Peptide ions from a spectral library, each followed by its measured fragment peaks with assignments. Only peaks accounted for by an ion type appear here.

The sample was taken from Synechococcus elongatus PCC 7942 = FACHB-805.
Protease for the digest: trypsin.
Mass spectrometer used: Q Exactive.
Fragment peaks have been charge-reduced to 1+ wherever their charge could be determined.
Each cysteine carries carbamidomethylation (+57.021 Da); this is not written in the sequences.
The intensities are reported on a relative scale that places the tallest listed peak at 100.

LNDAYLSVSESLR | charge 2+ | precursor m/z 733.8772
136.076/100 imm(Y), 175.119/6 y1
228.134/6 b2, 343.162/10 b3
777.412/22 y7, 890.498/12 y8
1053.556/11 y9, 1239.618/7 y11
Estimated confidence: 0.99